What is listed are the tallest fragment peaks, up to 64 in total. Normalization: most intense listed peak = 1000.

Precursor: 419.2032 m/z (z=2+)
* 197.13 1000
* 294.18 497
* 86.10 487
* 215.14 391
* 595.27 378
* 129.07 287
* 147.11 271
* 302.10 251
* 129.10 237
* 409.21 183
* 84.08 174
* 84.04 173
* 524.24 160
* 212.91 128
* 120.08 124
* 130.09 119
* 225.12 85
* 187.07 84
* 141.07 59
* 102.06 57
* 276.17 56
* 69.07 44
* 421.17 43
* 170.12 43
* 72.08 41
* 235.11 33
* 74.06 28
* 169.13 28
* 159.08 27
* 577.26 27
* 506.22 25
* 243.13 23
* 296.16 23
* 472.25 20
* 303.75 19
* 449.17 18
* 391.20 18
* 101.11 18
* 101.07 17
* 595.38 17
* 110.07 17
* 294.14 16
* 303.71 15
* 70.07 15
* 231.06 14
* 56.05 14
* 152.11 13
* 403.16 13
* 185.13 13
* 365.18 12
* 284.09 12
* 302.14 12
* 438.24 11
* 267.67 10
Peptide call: EIADDFK (prob. 0.99)
Mods: none | Chemical formula: C37H56N8O14 | Theoretical neutral mass: 836.3916 Da | Mass error: +0.3 ppm | Explained intensity: 67% | Source protein: D-alanine--D-alanyl carrier protein ligase (dltA, A0ABN9YRP7) | Location: 220-226 | Residues the ladder does not order: E1-I2
Fragment assignments: 294.18 -> y2, 86.10 -> Imm-L/I, 215.14 -> a2, 595.27 -> y5, 147.11 -> y1, 302.10 -> ADD internal, 129.10 -> y1-H2O, 409.21 -> y3, 84.08 -> Imm-K-NH3, 84.04 -> Imm-E-H2O, 524.24 -> y4, 120.08 -> Imm-F, 130.09 -> y1-NH3, 225.12 -> b2-H2O, 187.07 -> AD internal, 102.06 -> a1, 276.17 -> y2-H2O, 159.08 -> AD-CO internal, 577.26 -> y5-H2O, 506.22 -> y4-H2O, 243.13 -> b2, 296.16 -> b3-H2O, 449.17 -> ADDF internal, 391.20 -> y3-H2O, 101.11 -> Imm-K, 231.06 -> DD internal, 185.13 -> IA internal

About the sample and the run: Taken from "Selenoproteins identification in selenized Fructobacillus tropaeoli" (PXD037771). Taxonomy: Fructobacillus tropaeoli. The sample: strain: CRL 2034; material: cell-free extract; medium: MRSf; time: 24 h growth; extract: size-exclusion chromatography selenium peak fraction, trypsin digest. The digest was prepared with trypsin. The measurements used Q Exactive HF as the mass spectrometer and HCD for fragmentation.